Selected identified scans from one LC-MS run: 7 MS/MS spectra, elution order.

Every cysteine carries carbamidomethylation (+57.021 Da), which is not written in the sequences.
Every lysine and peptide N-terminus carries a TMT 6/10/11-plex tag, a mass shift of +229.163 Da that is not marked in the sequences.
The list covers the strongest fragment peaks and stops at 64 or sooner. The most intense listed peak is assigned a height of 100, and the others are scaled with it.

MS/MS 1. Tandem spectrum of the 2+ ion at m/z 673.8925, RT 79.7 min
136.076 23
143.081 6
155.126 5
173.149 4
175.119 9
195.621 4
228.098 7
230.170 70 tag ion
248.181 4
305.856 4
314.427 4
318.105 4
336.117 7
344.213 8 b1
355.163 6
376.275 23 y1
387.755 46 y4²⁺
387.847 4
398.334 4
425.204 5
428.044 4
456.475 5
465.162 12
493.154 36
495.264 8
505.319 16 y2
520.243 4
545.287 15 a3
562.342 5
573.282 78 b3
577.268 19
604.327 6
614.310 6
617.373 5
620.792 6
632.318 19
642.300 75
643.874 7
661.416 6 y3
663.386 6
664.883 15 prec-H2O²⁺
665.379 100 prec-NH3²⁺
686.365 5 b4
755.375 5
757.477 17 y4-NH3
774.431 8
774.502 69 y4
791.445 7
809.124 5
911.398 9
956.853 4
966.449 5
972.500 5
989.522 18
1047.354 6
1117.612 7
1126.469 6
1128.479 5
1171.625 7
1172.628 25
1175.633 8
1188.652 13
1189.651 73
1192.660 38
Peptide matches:
#1 NNDLREK (probable)
Chemical formula: C51[13C]8H101N15[15N]2O18
Theoretical neutral mass: 1345.7720 Da
Explained intensity: 45%
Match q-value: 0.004

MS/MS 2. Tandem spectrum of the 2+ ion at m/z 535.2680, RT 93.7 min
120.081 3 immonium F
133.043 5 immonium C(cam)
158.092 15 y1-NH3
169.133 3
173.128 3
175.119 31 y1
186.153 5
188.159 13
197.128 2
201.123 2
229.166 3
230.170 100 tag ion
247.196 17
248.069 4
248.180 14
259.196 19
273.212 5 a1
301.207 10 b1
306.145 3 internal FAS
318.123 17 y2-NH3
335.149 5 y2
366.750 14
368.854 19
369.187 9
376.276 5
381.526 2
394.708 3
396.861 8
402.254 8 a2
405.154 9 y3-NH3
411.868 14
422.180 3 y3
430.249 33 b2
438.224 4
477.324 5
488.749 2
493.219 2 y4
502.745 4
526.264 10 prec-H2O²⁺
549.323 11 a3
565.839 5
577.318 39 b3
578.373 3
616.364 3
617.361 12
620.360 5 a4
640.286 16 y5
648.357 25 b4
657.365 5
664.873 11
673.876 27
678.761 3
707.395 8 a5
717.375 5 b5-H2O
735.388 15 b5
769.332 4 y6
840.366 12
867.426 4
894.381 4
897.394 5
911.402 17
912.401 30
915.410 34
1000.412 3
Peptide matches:
#1 AEFASCR (secure)
Chemical formula: C42[13C]4H73N12[15N]O14S
Theoretical neutral mass: 1068.5225 Da
Explained intensity: 52%
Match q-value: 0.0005
Source protein: VPS35 endosomal protein-sorting factor-like (VPS35L, Q7Z3J2)

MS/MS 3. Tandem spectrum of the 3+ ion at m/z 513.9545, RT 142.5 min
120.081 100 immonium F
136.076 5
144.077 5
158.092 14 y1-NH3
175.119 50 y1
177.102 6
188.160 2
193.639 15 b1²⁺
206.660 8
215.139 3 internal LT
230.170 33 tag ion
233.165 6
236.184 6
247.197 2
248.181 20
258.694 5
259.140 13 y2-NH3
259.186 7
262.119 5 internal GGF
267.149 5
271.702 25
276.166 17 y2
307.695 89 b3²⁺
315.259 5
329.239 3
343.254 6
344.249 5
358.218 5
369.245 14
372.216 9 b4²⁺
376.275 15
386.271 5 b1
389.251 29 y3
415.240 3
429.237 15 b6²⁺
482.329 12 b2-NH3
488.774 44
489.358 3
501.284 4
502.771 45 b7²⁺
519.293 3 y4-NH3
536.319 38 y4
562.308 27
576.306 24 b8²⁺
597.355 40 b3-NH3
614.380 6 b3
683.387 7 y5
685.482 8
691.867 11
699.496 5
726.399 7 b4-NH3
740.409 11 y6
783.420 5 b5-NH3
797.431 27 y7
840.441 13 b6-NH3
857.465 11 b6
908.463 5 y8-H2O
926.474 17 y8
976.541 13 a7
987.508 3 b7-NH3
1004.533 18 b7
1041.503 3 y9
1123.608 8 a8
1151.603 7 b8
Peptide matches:
#1 RLDEGGFFLTR (secure)
Chemical formula: C67[13C]4H111N18[15N]O19
Theoretical neutral mass: 1538.8408 Da
Explained intensity: 73%
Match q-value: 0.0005
Source protein: Tyrosine-protein kinase FRK (FRK, P42685)

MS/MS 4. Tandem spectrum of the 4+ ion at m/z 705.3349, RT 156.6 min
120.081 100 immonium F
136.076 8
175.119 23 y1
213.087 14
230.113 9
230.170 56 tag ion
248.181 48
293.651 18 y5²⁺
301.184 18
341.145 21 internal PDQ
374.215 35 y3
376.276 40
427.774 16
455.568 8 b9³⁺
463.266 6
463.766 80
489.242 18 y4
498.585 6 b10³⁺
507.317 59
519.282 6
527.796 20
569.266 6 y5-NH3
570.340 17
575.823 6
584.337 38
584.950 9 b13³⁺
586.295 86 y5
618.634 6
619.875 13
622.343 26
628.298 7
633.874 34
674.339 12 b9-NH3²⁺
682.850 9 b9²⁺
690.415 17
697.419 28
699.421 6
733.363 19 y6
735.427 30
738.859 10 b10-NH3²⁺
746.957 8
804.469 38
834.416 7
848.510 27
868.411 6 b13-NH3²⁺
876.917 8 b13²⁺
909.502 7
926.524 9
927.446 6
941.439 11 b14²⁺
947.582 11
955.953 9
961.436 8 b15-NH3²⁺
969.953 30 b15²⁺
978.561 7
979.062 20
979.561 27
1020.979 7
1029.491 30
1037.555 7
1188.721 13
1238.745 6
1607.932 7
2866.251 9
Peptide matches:
#1 RDVVSCFRDEMAGEGFFPDQAR (probable)
Chemical formula: C118[13C]4H185N34[15N]O38S2
Theoretical neutral mass: 2817.3166 Da
Explained intensity: 38%
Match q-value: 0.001
Source protein: Torsin-4A (TOR4A, Q9NXH8)
Likely interfering peptide: GTGRIPDQLVILDMK (3+), giving y1 376.276, y2 507.317, y3 622.343, y4 735.427, y5 848.510, b7 926.524, y6 947.582, y8 1188.721, b13 1607.932

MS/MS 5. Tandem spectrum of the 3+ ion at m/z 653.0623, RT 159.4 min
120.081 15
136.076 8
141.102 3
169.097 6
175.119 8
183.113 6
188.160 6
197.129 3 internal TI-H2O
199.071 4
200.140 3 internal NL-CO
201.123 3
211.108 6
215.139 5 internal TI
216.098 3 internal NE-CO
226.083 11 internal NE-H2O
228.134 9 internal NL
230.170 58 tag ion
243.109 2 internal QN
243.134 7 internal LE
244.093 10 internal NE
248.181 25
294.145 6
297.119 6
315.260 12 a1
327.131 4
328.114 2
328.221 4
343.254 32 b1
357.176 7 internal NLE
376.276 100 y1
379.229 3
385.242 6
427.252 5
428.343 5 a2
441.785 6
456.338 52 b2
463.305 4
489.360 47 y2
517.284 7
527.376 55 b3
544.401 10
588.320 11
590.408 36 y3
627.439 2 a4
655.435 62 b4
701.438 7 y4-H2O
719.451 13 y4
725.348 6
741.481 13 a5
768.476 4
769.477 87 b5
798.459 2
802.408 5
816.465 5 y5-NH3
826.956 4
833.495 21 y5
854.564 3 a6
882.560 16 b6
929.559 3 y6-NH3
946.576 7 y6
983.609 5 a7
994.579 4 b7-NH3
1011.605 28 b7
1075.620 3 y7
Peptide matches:
#1 LIAQNLELNETIK (secure)
Chemical formula: C82[13C]8H155N19[15N]2O26
Theoretical neutral mass: 1956.1661 Da
Explained intensity: 80%
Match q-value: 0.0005
Source protein: Kinesin-like protein KIF11 (KIF11, P52732)

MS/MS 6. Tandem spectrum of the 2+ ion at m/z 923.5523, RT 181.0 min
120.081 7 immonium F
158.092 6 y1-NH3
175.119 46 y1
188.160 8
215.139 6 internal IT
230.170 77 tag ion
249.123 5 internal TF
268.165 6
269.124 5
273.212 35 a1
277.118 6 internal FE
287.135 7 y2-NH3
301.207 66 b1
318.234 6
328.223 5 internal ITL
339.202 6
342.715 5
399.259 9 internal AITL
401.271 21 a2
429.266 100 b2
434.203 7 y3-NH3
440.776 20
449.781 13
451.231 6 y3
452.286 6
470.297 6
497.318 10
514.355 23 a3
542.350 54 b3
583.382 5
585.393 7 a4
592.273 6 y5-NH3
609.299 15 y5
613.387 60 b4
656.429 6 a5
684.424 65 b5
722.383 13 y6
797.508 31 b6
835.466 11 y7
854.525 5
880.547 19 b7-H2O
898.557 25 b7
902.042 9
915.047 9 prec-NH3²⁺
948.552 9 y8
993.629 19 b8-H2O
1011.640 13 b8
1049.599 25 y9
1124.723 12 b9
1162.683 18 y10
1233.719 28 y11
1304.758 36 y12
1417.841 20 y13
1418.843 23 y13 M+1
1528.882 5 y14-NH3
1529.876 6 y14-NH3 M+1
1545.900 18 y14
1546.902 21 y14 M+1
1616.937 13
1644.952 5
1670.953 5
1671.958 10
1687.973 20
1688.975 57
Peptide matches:
#1 AQLAAITLIIGTFER (secure)
Chemical formula: C82[13C]4H145N20[15N]O23
Theoretical neutral mass: 1845.0927 Da
Explained intensity: 82%
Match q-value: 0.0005
Source protein: Vacuolar protein sorting-associated protein 35 (VPS35, Q96QK1)

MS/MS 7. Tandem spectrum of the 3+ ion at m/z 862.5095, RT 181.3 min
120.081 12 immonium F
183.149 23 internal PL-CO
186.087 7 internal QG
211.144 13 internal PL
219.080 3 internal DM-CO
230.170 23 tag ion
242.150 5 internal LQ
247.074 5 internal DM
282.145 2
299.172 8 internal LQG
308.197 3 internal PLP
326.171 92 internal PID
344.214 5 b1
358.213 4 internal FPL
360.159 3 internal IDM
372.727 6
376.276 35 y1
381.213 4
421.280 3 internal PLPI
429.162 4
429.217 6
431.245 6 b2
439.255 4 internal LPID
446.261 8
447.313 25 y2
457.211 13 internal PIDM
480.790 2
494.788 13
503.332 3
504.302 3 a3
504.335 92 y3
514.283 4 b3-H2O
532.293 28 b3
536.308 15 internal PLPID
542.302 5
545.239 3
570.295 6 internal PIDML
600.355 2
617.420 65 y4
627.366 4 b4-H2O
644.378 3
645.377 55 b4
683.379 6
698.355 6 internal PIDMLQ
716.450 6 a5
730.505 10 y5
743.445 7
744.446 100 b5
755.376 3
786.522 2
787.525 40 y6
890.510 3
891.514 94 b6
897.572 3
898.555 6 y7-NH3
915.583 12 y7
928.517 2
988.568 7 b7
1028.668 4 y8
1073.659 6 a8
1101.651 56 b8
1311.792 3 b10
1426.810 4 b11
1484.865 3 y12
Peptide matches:
#1 NSTIVFPLPIDMLQGIIGAK (secure)
Chemical formula: C114[13C]8H203N25[15N]2O31S
Theoretical neutral mass: 2584.5068 Da
Explained intensity: 91%
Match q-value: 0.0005
Source protein: Stomatin (STOM, P27105)

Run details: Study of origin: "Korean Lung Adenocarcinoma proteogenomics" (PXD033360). The sample was obtained from Homo sapiens. Conditions of this sample: material: lung tissue; clinical group: never-smoker lung adenocarcinoma without EGFR or ALK alteration; extract: tryptic peptides, high-pH reversed-phase fraction, global proteome; fraction: 7. Proteins were subjected to digestion with trypsin. Instrument and fragmentation method: Q Exactive, HCD.